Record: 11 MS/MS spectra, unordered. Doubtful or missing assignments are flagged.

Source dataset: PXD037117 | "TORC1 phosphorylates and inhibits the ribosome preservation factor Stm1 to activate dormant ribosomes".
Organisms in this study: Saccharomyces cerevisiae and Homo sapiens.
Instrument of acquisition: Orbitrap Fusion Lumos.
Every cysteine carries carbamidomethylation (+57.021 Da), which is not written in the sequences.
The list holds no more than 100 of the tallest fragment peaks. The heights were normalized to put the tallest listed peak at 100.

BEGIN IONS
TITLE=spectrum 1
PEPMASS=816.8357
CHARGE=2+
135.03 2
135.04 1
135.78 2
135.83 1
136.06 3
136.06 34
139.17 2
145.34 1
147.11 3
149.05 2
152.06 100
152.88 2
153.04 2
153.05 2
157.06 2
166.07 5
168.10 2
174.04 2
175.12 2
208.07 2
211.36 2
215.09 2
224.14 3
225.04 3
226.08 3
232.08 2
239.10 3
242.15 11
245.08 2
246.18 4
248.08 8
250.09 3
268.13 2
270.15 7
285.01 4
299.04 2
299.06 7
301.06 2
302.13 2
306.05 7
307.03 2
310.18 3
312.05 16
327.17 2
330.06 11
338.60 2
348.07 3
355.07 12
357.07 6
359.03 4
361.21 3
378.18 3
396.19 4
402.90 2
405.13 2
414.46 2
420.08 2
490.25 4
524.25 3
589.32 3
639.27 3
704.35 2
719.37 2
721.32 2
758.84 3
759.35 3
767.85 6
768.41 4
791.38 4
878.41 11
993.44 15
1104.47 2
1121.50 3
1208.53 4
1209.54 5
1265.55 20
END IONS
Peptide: S[Phospho]SIGSQDSSDVEDVK (0.60) / SS[Phospho]IGSQDSSDVEDVK (0.40)
The doubt is over which residue is modified.
Fragment ions (first sequence):
ion	m/z
y1	147.11
b2-H3PO4	157.06
y2	246.18
b3-H3PO4	270.15
b4-H3PO4	327.17
y3	361.21
internal DSSD	405.13
y4	490.25
y5	589.32
y6	704.35
prec-H3PO4²⁺	767.85
y7	791.38
y8	878.41
y9	993.44
y10-NH3	1104.47
y10	1121.50
y11	1208.53
y11+i	1209.54
y12	1265.55

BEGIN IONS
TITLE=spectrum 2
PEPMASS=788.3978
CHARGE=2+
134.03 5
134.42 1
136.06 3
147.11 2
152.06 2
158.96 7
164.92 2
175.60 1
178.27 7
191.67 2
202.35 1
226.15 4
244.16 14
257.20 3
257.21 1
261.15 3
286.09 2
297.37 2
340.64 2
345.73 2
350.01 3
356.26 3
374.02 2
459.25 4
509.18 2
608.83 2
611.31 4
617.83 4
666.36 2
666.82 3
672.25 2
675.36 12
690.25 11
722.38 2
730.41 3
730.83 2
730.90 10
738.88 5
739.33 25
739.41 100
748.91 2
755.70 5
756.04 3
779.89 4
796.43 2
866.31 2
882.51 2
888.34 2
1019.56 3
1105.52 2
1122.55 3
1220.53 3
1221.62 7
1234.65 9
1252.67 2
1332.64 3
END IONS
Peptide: KKVS[Phospho]QESLHSQPK (0.90) / KKVSQES[Phospho]LHSQPK (0.05)
The doubt is over which residue is modified.
Theoretical neutral mass: 1574.7818 Da
Error: -0.5 ppm
Share of listed intensity explained: 58%
Backbone bonds with an ion: 6 of 12
Fragment ions (first sequence):
ion	m/z
y1	147.11
y2-H2O	226.15
y2	244.16
b2	257.20
b3	356.26
y4	459.25
y11-H3PO4²⁺	611.31
b11-H3PO4²⁺	617.83
b12-H3PO4²⁺	666.36
b11²⁺	666.82
y12-H3PO4²⁺	675.36
prec-H3PO4²⁺	739.41
prec-NH3²⁺	779.89
y7	796.43
b8-H3PO4	882.51
b9-H3PO4	1019.56
y10-H3PO4	1122.55
y10	1220.53
y11-H3PO4	1221.62
b11-H3PO4	1234.65

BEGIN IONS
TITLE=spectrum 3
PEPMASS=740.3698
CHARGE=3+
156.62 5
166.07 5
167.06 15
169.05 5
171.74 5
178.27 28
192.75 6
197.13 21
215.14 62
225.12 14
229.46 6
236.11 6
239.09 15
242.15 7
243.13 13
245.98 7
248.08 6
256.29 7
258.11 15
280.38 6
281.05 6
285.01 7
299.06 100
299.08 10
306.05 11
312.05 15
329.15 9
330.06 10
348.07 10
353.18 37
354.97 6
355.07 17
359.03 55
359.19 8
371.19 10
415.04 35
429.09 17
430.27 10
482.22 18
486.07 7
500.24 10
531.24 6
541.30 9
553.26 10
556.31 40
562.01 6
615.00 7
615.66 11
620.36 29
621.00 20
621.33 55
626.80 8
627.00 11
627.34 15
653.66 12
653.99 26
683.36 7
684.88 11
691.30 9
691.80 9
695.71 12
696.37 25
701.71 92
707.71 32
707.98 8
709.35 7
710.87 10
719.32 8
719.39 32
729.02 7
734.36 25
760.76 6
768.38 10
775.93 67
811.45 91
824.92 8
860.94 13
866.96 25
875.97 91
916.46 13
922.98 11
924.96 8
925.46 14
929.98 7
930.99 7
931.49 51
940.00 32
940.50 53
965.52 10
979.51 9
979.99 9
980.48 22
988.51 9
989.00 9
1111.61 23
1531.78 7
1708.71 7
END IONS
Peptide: EIQEALS[Phospho]EKPTREPTPSVK (0.99)
Theoretical neutral mass: 2218.0882 Da
Error: -0.3 ppm
Share of listed intensity explained: 45%
Backbone bonds with an ion: 9 of 18
Fragment ions:
ion	m/z
a2	215.14
b2-H2O	225.12
internal IQ	242.15
b2	243.13
internal QE	258.11
internal QEA	329.15
b3-H2O	353.18
b3	371.19
y4	430.27
b4-H2O	482.22
b4	500.24
b5-H2O	553.26
y10²⁺	556.31
y11²⁺	620.36
y12²⁺	684.88
prec-H3PO4³⁺	707.71
y13-H3PO4²⁺	719.39
prec-H2O³⁺	734.36
y13²⁺	768.38
y14-H3PO4²⁺	775.93
y15-H3PO4²⁺	811.45
y14²⁺	824.92
y16-H3PO4²⁺	875.97
y16-NH3²⁺	916.46
y16²⁺	924.96
y16²⁺+i	925.46
y17-H3PO4²⁺	940.00
y17-H3PO4²⁺+i	940.50
y17-H2O²⁺	979.99
y17-NH3²⁺	980.48
y17²⁺	989.00
y10	1111.61

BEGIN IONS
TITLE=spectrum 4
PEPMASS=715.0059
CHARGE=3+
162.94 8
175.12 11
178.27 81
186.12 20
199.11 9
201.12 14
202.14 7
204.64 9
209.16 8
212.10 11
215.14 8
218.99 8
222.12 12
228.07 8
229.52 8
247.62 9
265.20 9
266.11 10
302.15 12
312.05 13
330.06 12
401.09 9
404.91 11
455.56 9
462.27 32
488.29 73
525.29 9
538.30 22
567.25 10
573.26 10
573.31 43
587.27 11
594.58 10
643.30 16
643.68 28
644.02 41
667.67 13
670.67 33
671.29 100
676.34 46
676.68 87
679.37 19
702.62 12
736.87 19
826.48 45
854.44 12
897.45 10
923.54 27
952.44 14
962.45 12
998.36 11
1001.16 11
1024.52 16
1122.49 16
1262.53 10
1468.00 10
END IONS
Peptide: none found

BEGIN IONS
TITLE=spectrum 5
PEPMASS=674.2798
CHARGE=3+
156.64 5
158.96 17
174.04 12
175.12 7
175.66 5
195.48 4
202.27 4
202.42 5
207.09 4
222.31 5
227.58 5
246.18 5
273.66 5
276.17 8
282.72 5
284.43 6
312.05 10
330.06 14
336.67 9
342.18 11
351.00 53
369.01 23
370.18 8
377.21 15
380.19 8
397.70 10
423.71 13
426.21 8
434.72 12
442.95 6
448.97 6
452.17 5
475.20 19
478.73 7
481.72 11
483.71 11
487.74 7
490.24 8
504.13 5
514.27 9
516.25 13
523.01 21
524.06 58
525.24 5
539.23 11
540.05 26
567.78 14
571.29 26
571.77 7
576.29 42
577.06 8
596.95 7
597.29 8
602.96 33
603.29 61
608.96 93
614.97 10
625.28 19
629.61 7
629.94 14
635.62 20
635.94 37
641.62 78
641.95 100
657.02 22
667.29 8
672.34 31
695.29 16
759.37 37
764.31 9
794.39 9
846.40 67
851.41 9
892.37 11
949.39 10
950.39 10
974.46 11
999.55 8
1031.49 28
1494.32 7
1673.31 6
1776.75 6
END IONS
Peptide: RSGS[Phospho]NIS[Phospho]QGQSSTGHTTR (0.65) / RS[Phospho]GSNIS[Phospho]QGQSSTGHTTR (0.35)
The doubt is over which residue is modified.
Fragment ions (first sequence):
ion	m/z
y1	175.12
y2	276.17
y6²⁺	336.67
b4-H3PO4	370.18
y3	377.21
y7²⁺	380.19
y8²⁺	423.71
b9-H3PO4²⁺	475.20
y9-H2O²⁺	478.73
y9²⁺	487.74
y4	514.27
y10²⁺	516.25
b10-H3PO4²⁺	539.23
y5	571.29
y11-NH3²⁺	571.77
prec-H3PO4³⁺	641.62
prec-H3PO4³⁺+i	641.95
a6	667.29
y6	672.34
b6	695.29
y7	759.37
b7-H3PO4	764.31
y8	846.40
b8-H3PO4	892.37
b9-H3PO4	949.39
b9-H3PO4+i	950.39
y9	974.46
y10	1031.49

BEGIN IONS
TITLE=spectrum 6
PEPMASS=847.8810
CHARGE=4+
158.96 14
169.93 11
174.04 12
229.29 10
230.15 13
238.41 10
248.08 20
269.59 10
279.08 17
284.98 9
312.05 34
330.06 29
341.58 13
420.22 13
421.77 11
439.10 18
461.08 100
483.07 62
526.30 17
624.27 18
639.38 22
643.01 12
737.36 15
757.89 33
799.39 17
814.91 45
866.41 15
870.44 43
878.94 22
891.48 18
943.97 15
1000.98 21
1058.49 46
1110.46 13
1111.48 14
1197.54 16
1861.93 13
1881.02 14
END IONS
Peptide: unknown

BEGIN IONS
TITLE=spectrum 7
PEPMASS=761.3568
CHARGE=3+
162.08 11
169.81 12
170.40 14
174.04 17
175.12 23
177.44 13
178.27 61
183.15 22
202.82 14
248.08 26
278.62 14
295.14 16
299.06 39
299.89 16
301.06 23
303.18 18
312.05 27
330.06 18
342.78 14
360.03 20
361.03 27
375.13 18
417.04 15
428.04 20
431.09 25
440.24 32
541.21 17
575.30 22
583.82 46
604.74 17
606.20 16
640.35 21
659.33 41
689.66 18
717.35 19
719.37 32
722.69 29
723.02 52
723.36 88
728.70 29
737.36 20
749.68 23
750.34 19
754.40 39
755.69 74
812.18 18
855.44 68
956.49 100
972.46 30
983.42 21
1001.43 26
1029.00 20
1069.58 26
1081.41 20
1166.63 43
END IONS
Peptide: QGSNKYS[Phospho]PSSPLTTNSIHQR (0.65) / QGS[Phospho]NKYSPSSPLTTNSIHQR (0.20) / QGSNKYSPSS[Phospho]PLTTNSIHQR (0.05)
The doubt is over which residue is modified.
Fragment ions (first sequence):
ion	m/z
y1	175.12
y2	303.18
y3	440.24
y10-NH3²⁺	575.30
y10²⁺	583.82
y5	640.35
y13²⁺	719.37
prec-H3PO4³⁺	728.70
y6	754.40
prec-NH3³⁺	755.69
y7	855.44
y8	956.49
y9	1069.58
y10	1166.63

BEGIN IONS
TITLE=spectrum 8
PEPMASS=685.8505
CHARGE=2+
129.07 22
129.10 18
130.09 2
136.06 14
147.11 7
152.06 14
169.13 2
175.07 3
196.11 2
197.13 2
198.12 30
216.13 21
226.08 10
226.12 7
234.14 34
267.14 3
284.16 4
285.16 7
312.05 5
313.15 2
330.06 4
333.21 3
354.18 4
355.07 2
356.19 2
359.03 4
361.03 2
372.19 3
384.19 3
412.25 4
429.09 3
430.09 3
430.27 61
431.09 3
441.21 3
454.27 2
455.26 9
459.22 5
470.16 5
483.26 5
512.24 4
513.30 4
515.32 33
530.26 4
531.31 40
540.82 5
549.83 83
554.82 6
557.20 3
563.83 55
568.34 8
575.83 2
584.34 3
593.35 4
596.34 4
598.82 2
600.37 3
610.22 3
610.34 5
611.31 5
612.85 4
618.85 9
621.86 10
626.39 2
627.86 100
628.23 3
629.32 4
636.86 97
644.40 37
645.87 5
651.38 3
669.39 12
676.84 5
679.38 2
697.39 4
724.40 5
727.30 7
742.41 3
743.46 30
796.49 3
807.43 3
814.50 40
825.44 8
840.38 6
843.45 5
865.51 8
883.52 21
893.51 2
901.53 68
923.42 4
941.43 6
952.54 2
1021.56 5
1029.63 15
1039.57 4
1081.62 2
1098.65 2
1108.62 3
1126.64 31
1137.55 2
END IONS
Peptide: SSS[Phospho]KSAVITPVSK (0.99)
Theoretical neutral mass: 1369.6854 Da
Error: +0.8 ppm
Share of listed intensity explained: 60%
Backbone bonds with an ion: 11 of 12
Fragment ions:
ion	m/z
y1-H2O	129.10
y1-NH3	130.09
y1	147.11
internal PV-CO	169.13
b2	175.07
internal PV	197.13
y2-H2O	216.13
y2	234.14
internal PVS	284.16
y3	333.21
b4-H3PO4	372.19
y4-H2O	412.25
y4	430.27
b5-H3PO4	459.22
b4	470.16
y5-H2O	513.30
y10²⁺	515.32
b6-H3PO4	530.26
y5	531.31
y11-H3PO4²⁺	549.83
b5	557.20
y12-H3PO4²⁺	593.35
y11²⁺	598.82
b6-H2O	610.22
y6-H2O	626.39
b6	628.23
b7-H3PO4	629.32
prec-H3PO4²⁺	636.86
y6	644.40
prec-H2O²⁺	676.84
b7	727.30
b8-H3PO4	742.41
y7	743.46
y8-H2O	796.49
y8	814.50
b8	840.38
b9-H3PO4	843.45
y9-H2O	883.52
y9	901.53
b9-H2O	923.42
b9	941.43
y10	1029.63
b11-H3PO4	1039.57
y11-H3PO4	1098.65
b11	1137.55

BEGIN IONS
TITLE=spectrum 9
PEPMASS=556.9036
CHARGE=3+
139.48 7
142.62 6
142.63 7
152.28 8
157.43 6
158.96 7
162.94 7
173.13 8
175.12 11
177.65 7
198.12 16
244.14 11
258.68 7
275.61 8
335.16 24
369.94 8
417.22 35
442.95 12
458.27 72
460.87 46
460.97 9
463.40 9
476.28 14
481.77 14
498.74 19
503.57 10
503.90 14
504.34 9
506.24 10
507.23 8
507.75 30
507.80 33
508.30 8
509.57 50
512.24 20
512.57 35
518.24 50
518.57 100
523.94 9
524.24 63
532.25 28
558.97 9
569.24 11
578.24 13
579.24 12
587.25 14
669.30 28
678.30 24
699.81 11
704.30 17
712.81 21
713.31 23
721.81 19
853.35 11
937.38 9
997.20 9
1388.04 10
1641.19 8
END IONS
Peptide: KSSISNTS[Phospho]DHDGANR (0.65) / KSSIS[Phospho]NTSDHDGANR (0.10) / KSS[Phospho]ISNTSDHDGANR (0.10) / KSSISNT[Phospho]SDHDGANR (0.05)
The doubt is over which residue is modified.
Fragment ions (first sequence):
ion	m/z
y1	175.12
b2-H2O	198.12
y6²⁺	335.16
y4	417.22
prec-H3PO4³⁺	524.24
y5	532.25
y11-H3PO4²⁺	578.24
y6	669.30
y13-H3PO4²⁺	678.30
y14-H3PO4²⁺	721.81
y8-H3PO4	853.35

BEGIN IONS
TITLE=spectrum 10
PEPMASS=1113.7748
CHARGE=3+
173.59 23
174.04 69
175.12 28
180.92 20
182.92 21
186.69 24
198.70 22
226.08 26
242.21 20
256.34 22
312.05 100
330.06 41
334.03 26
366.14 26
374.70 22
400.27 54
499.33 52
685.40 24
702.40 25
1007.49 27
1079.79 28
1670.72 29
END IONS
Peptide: unidentified

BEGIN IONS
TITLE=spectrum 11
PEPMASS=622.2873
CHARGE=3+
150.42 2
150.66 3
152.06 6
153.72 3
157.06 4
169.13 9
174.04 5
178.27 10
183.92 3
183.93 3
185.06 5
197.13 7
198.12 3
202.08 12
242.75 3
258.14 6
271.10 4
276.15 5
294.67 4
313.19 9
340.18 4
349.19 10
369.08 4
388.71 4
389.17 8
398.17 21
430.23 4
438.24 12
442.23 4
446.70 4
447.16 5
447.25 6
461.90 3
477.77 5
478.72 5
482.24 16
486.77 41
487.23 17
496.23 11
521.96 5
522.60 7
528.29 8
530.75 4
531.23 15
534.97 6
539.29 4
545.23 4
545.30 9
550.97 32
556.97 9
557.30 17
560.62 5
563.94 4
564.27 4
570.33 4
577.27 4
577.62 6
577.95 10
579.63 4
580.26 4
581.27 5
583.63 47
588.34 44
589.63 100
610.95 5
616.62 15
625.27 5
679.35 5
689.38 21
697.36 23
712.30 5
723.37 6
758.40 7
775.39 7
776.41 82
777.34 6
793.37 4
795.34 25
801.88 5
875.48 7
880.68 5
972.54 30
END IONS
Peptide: SNS[Phospho]KKST[Phospho]PVSTPSKEK (0.85) / S[Phospho]NSKKST[Phospho]PVSTPSKEK (0.05)
The doubt is over which residue is modified.
Theoretical neutral mass: 1863.8380 Da
Error: +1.1 ppm
Share of listed intensity explained: 58%
Backbone bonds with an ion: 10 of 15
Fragment ions (first sequence):
ion	m/z
internal PV-CO	169.13
b2-NH3	185.06
internal PV	197.13
b2	202.08
y2-H2O	258.14
b3-H3PO4	271.10
y2	276.15
y5²⁺	294.67
internal PSK	313.19
b3	369.08
y7²⁺	388.71
b7-H3PO4²⁺	398.17
y8²⁺	438.24
internal PSKE	442.23
b8-H3PO4²⁺	446.70
b7²⁺	447.16
y9-H2O²⁺	477.77
y9²⁺	486.77
b9-H3PO4²⁺	496.23
y10-H3PO4²⁺	528.29
b9²⁺	545.23
y5-H2O	570.33
y10²⁺	577.27
y5	588.34
prec-H3PO4³⁺	589.63
prec-NH3³⁺	616.62
b5	625.27
y6	689.38
b6	712.30
y7-H2O	758.40
y7	776.41
b14²⁺	795.34
y8	875.48
y9	972.54